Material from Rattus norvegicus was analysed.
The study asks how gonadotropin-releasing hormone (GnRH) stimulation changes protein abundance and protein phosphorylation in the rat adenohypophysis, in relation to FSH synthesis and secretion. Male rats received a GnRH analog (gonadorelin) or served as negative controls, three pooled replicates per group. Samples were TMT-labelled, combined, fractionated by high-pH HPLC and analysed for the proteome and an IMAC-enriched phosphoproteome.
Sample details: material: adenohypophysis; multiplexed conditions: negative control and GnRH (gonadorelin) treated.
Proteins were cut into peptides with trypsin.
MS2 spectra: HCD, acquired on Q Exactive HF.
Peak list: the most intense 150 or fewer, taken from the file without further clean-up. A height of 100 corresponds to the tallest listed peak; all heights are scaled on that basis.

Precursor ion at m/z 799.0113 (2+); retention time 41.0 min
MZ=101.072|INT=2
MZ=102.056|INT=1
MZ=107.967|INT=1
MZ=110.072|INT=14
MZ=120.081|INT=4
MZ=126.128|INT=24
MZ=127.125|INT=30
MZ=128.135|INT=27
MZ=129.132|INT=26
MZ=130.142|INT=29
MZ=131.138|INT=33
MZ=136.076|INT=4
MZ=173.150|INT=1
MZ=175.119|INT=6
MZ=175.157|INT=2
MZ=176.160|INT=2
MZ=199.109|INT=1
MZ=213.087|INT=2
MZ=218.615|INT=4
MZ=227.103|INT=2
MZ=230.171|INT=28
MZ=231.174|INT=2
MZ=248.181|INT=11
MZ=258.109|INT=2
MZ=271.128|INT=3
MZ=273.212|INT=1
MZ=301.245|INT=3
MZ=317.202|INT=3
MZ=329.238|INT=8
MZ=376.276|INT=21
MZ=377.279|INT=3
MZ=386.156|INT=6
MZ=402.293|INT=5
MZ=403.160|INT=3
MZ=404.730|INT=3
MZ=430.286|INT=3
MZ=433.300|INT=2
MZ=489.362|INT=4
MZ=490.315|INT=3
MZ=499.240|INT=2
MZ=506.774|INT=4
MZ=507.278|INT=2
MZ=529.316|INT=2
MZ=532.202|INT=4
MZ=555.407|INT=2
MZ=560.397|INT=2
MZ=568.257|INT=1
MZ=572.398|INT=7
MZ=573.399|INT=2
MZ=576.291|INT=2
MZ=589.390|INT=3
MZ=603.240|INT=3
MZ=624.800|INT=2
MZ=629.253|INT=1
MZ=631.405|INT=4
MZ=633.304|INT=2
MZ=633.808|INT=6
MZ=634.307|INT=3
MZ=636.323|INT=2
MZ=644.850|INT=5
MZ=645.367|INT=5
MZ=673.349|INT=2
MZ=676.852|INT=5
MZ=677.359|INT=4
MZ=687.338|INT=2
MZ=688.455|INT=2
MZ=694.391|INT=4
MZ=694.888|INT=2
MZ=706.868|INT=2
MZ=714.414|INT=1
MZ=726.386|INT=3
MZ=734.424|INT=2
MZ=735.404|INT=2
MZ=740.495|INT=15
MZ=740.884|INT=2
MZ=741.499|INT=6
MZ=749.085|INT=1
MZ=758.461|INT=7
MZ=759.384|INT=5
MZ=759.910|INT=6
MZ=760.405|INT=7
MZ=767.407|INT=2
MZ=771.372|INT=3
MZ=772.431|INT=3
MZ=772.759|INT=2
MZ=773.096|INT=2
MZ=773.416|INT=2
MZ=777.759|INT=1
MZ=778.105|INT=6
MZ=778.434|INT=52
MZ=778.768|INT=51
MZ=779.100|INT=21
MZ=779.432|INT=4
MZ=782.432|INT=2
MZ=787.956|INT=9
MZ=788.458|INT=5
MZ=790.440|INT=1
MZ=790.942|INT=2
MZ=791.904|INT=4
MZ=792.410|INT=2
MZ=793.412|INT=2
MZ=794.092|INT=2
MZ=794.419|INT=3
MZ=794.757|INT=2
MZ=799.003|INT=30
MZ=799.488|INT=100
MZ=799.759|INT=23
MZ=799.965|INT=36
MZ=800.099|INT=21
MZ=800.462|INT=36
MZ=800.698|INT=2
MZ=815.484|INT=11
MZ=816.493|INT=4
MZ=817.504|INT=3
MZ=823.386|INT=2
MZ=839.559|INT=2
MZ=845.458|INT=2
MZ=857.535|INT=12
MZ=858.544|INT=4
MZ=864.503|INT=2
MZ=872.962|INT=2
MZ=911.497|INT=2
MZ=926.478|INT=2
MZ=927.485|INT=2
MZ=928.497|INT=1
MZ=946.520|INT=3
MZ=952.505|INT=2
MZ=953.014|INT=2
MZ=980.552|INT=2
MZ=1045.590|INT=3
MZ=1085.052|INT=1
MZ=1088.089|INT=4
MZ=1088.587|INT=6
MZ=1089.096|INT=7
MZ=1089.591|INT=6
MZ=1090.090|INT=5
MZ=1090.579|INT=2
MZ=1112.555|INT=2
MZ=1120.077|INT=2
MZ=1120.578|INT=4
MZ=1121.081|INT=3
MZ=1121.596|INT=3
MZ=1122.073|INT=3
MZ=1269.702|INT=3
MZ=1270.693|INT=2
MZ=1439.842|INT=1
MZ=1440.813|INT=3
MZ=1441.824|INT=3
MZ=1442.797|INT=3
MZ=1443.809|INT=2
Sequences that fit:
#1 [TMT6plex]-VSQTLVPAPVK[TMT6plex] (98%)
PTMs: a TMT 6/10/11-plex tag on the N-terminus and a TMT 6/10/11-plex tag on K11
Elemental formula: C68[13C]8H131N15[15N]2O19
Monoisotopic mass: 1596.0016 Da
Intensity explained: 28%
Observed mass: 1596.008 Da
Assignments: 101.072 -> imm. Q; 126.128 -> tag reporter; 127.125 -> tag reporter; 128.135 -> tag reporter; 129.132 -> tag reporter; 130.142 -> tag reporter; 131.138 -> tag reporter; 230.171 -> whole tag; 231.174 -> whole tag iso1; 301.245 -> a1; 329.238 -> b1; 376.276 -> y1; 377.279 -> y1 iso1; 572.398 -> y3; 573.399 -> y3 iso1; 645.367 -> b4; 740.495 -> y5; 741.499 -> y5 iso1; 758.461 -> b5; 839.559 -> y6; 857.535 -> b6; 858.544 -> b6 iso1
Looks chimeric with: [TMT6plex]-SIM[Oxidation]MDGK[TMT6plex]DVMPEVNK[TMT6plex]/3 at m/z 799.77, with 430.286 -> b2; 589.390 -> y3; 815.484 -> y5; 823.386 -> b5; 946.520 -> y6; 1045.590 -> y7